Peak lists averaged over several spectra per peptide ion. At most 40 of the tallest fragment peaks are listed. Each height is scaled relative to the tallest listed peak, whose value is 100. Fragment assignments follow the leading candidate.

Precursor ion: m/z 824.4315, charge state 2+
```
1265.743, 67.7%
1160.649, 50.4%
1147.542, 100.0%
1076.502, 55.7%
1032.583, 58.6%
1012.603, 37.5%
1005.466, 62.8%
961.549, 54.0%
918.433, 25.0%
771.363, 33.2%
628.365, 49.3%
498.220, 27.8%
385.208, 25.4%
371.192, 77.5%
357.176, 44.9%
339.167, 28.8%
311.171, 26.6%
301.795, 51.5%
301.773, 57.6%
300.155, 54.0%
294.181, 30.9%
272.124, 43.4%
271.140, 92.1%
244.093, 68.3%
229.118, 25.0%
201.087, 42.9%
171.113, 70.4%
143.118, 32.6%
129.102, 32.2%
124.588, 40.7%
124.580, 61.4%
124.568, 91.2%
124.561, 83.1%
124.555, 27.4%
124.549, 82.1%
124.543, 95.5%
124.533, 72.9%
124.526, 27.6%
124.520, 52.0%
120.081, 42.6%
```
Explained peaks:
* 961.549 = y9+
* 1032.583 = y10+
* 1160.649 = y11+
* 244.093 = b2+
* 357.176 = b3+
* 339.167 = b3-H2O+
Hits:
- ENLMQAGAITMLTVR (confidence 90%)
Chemical formula: C69H122N20O22S2; Explained intensity: 15%; Protein match: Enterobactin exporter EntS (entS, P24077); Protein positions: 142-156; Protein's organism: Escherichia coli

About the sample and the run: The specimen is from Escherichia coli. Peptide fragmentation: HCD.